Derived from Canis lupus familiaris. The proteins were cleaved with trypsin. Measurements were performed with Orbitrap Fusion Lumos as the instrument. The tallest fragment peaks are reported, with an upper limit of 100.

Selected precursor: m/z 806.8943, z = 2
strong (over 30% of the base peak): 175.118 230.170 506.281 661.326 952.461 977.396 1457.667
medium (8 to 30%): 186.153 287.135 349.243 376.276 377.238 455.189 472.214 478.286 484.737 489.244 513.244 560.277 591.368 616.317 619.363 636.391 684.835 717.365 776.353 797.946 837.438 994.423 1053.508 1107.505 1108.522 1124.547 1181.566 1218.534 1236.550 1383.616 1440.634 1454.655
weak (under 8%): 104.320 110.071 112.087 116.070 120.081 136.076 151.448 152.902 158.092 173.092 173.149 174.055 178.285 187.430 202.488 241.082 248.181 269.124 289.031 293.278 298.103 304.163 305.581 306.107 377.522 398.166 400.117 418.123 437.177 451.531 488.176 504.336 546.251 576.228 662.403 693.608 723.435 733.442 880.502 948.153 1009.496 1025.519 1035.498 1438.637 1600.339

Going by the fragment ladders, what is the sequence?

The precursor, m/z 806.8943 with charge state 2+, has neutral mass 1611.774 Da.

With water plus a proton (19.018) as the starting point, the y ladder from the C-terminus reads:
y1 175.118: +156.100 = R
y2 304.163: +129.045 = E
y4 489.244: +185.081 = a mass that would fit A + N, or G + Q
y5 560.277: +71.033 = A
y6 661.326: +101.049 = T
y7 776.353: +115.027 = D
y? 994.423: +218.070 = a mass that would fit A + M(+15.99), or M + S
y? 1107.505: +113.082 = L/I
y? 1236.550: +129.045 = E
MH+ - last y ion: 376.23 = F with the terminal +229.16

From a start of one proton (1.007), the b ions read from the N-terminal end:
b1 377.238: +376.231 = F with the terminal +229.16
b2 506.281: +129.043 = E
b3 619.363: +113.082 = L/I
b? 837.438: +218.075 = a mass that would fit A + M(+15.99), or M + S
b? 952.461: +115.023 = D
b? 1053.508: +101.047 = T
b? 1124.547: +71.039 = A
b? 1181.566: +57.019 = G
From the last b ion to the whole peptide (MH+, less water): 413.20 = a stretch that the mass alone does not identify

Given the precursor mass, the b ion at 1181.566 and the y ion at 304.163 break bonds that are 128.06 apart: Q

Reading, N- to C-terminus: (+229.16)-FEL<218.075>DTAGQER (unresolved stretches are given as masses). L is written for L/I.

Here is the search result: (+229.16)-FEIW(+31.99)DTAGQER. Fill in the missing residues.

218.075: W(+31.99), 218.069 by calculation
The peptide's calculated mass is 1611.773 Da.

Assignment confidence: 0.90
Matched peaks:
112.087 → Imm-R-NH3
120.081 → Imm-F
158.092 → y1-NH3
173.092 → int. TA
175.118 → y1
230.170 → intact tag
287.135 → y2-NH3
304.163 → y2
349.243 → a1
377.238 → b1
472.214 → y4-NH3
478.286 → a2
489.244 → y4
506.281 → b2
560.277 → y5
576.228 → int. EIW(+31.99)D
591.368 → a3
619.363 → b3
661.326 → y6
776.353 → y7
837.438 → b4
952.461 → b5
977.396 → y8-NH3
994.423 → y8
1025.519 → a6
1035.498 → b6-H2O
1053.508 → b6
1107.505 → y9
1124.547 → b7
1181.566 → b8
1218.534 → y10-H2O
1236.550 → y10